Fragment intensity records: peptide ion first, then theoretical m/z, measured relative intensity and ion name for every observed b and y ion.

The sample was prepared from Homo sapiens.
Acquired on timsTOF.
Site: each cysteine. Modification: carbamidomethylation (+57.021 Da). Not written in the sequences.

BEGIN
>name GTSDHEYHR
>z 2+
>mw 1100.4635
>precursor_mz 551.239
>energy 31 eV
943.402 | 0.23 (y7+)
927.359 | 0.22 (b8+)
856.370 | 0.62 (y6+)
790.300 | 0.38 (b7+)
741.343 | 1.00 (y5+)
604.284 | 0.29 (y4+)
498.194 | 0.86 (b5+)
475.241 | 0.67 (y3+)
312.178 | 0.49 (y2+)
END

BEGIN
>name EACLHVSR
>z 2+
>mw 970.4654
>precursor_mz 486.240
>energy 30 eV
842.430 | 0.41 (y7+)
771.393 | 0.75 (y6+)
710.329 | 0.46 (b6+)
611.362 | 0.63 (y5+)
611.261 | 0.29 (b5+)
498.278 | 1.00 (y4+)
361.219 | 0.16 (y3+)
361.118 | 0.31 (b3+)
262.151 | 0.40 (y2+)
END

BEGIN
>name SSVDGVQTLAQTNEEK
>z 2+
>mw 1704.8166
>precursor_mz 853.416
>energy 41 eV
1187.590 | 0.09 (b12+)
1161.575 | 0.40 (y10+)
1033.516 | 0.52 (y9+)
932.468 | 0.36 (y8+)
819.384 | 0.42 (y7+)
774.363 | 0.66 (b8+)
748.347 | 0.67 (y6+)
620.289 | 1.00 (y5+)
446.188 | 0.71 (b5+)
276.155 | 0.77 (y2+)
END

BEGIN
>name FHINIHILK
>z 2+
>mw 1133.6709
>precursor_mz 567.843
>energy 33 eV
875.489 | 0.26 (b7+)
850.551 | 0.67 (y7+)
762.405 | 0.44 (b6+)
737.467 | 0.77 (y6+)
625.346 | 0.11 (b5+)
623.424 | 0.24 (y5+)
512.262 | 0.86 (b4+)
510.340 | 0.55 (y4+)
373.281 | 0.53 (y3+)
260.197 | 1.00 (y2+)
END

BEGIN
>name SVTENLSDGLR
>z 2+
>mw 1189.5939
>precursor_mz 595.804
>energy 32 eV
1004.501 | 1.00 (y9+)
903.453 | 0.17 (y8+)
903.405 | 0.20 (b9+)
774.410 | 0.97 (y7+)
731.357 | 0.46 (b7+)
660.367 | 0.52 (y6+)
547.283 | 0.96 (y5+)
531.241 | 0.68 (b5+)
460.251 | 0.41 (y4+)
345.224 | 0.77 (y3+)
288.155 | 0.48 (b3+)
END